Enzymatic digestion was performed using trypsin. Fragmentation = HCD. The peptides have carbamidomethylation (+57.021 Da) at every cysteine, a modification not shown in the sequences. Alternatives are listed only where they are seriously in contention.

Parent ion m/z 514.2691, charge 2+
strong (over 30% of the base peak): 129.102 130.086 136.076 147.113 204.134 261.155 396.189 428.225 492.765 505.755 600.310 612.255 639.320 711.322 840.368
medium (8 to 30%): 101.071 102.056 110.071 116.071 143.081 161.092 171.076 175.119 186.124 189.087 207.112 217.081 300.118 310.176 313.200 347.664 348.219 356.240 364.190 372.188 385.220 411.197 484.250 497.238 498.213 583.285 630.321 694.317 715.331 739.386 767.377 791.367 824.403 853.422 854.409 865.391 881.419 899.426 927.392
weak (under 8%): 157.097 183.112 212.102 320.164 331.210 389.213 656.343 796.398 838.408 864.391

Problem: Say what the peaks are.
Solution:
y1 +K	147.113
y2 +G	204.134
y3 +G	261.155
y4 +Q	389.213
y6 +PN	600.310
y7 +D	715.331
b1 +[Carbamyl]-I	157.097
b2 +R	313.200
b3 +D	428.225
b5 +PN	639.320
b5 2+	320.164
b6 +Q	767.377
b7 +G	824.403
b8 +G	881.419
y1-NH3	130.086
y2-H2O	186.124
y4-NH3	372.188
y6-NH3	583.285
y8-H2O	853.422
y8-NH3	854.409
b3-NH3	411.197
b8-NH3	864.391
a1	129.102
a6	739.386
p-NH3 2+	505.755
internal PN	212.102
imm(Q)	101.071

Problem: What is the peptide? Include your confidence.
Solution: [Carbamyl]-IRDPNQGGK - 0.99

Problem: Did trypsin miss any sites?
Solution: The enzyme failed to cut after R2, giving a count of 1.

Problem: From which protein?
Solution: Eukaryotic translation initiation factor 4 gamma 3 (EIF4G3, O43432), residues 144 to 152; it is shared, with other genes numbering 1.

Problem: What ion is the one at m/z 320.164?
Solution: Ion b5 2+ is the peak at m/z 320.164: the first 5 residues (IRDPN), charge 2+.

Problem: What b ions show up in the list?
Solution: b1, b2, b3, b5, b6, b7 and b8.